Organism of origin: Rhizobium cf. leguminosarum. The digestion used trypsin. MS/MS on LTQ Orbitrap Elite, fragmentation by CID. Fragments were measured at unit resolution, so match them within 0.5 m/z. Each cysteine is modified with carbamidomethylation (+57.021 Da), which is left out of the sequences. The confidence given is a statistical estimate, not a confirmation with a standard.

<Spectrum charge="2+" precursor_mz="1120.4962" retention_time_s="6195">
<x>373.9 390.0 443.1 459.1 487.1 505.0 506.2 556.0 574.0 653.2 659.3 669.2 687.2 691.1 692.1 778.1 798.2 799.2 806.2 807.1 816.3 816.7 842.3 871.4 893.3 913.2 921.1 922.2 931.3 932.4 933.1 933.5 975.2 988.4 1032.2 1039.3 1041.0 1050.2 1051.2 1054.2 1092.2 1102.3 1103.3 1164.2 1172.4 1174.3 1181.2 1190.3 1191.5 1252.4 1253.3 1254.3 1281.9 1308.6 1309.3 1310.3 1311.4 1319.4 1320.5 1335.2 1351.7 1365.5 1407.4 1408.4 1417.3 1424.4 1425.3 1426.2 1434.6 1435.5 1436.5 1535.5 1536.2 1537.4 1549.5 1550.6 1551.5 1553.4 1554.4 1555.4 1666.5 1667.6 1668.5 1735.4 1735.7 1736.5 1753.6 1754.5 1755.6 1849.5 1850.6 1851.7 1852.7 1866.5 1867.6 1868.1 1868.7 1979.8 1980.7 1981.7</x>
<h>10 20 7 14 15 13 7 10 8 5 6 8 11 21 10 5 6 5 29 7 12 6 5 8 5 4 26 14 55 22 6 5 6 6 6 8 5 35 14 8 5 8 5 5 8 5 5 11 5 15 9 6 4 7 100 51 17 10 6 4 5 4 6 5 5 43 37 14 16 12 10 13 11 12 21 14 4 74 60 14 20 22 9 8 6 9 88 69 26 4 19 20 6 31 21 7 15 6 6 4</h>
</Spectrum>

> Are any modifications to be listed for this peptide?
No, none.

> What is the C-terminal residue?
Lysine, K.

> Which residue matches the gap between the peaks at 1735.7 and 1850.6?
Subtraction gives 114.9, which matches the residue mass of aspartate (D) (115.0).

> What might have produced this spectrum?
1. YPIISIEDGMAEDDWDGWK (confidence 0.99)

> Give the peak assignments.
1309.3 -> y11, 1753.6 -> y15, 1553.4 -> y13, 1754.5 -> y15 isotope, 1554.4 -> y13 isotope, 931.3 -> b8, 1310.3 -> y11 isotope, 1424.4 -> y12, 1425.3 -> y12 isotope, 1050.2 -> y8, 1866.5 -> y16, 806.2 -> y6, 921.1 -> y7, 1667.6 -> y14 isotope, 932.4 -> b8 isotope, 1867.6 -> y16 isotope, 691.1 -> y5, 1549.5 -> b14, 1666.5 -> y14, 1851.7 -> b16 isotope, 390.0 -> y3, 1850.6 -> b16, 1434.6 -> b13, 1252.4 -> y10, 487.1 -> b4, 1051.2 -> y8 isotope, 922.2 -> y7 isotope, 459.1 -> a4, 1550.6 -> b14 isotope, 1535.5 -> y13-H2O, 505.0 -> y4, 1435.5 -> b13 isotope, 816.3 -> b7, 1190.3 -> b11, 687.2 -> b6, 1319.4 -> b12, 556.0 -> b5-H2O, 692.1 -> y5 isotope, 373.9 -> b3, 1736.5 -> y15-NH3, 1253.3 -> y10 isotope, 574.0 -> b5, 1039.3 -> y18^2+, 669.2 -> b6-H2O, 1172.4 -> b11-H2O, 807.1 -> y6 isotope, 1980.7 -> y17 isotope, 1032.2 -> y8-H2O, 1979.8 -> y17, 988.4 -> b9, 1735.7 -> b15, 1320.5 -> b12 isotope, 798.2 -> b7-H2O, 1407.4 -> y12-NH3, 659.3 -> a6, 1408.4 -> y12-NH3 isotope, 1191.5 -> b11 isotope, 913.2 -> b8-H2O, 1849.5 -> y16-NH3

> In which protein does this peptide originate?
Enolase (eno, B5ZNA1, Rhizobium leguminosarum), residues 278 to 296; number of other genes with the same peptide: 1.

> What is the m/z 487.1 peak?
Identity of m/z 487.1: b4 - the first 4 residues (YPII), charge 1+.

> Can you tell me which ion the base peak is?
That peak, m/z 1309.3, is y11: the last 11 residues (GMAEDDWDGWK), charge 1+.

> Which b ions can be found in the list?
b3, b4, b5, b6, b7, b8, b9, b11, b12, b13, b14, b15 and b16.